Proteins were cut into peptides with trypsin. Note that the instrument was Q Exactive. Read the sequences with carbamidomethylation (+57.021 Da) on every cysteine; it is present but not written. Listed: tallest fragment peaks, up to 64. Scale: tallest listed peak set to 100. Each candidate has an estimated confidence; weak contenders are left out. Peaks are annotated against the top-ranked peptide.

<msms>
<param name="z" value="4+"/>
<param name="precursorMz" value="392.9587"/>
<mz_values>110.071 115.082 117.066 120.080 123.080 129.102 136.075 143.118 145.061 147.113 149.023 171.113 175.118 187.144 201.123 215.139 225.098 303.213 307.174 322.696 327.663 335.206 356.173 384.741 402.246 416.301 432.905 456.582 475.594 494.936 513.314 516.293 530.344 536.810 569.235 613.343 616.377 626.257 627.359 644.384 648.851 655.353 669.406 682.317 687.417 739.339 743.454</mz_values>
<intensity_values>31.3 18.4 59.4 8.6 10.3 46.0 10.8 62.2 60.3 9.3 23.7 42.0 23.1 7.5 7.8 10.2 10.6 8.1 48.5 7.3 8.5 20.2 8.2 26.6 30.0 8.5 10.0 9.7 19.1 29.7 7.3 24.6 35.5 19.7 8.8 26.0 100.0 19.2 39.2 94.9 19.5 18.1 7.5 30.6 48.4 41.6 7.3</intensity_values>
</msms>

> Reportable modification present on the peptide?
The answer is no.

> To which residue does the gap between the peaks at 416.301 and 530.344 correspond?
The observed gap, 114.043, agrees with the residue mass of asparagine (N), 114.043.

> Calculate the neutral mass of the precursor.
Result 1567.806 Da; calc: (m/z − 1.00728) × 4.

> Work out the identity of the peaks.
  147.113 y1 +K
  303.213 y2 +R
  416.301 y3 +L
  530.344 y4 +N
  644.384 y5 +N
  322.696 y5 2+
  743.454 y6 +V
  536.810 y9 2+ +SEL
  648.851 y11 2+ +SH
  432.905 y11 3+
  456.582 y12 3+ +A
  475.594 y13 3+ +G
  145.061 b2 +SG
  129.102 y1-H2O
  513.314 y4-NH3
  627.359 y5-NH3
  117.066 a2
  110.071 imm H

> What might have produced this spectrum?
{"SGGASHSELVNNLRK": "99%"}

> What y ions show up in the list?
y1, y2, y3, y4, y5, y6, y9, y11, y12 and y13.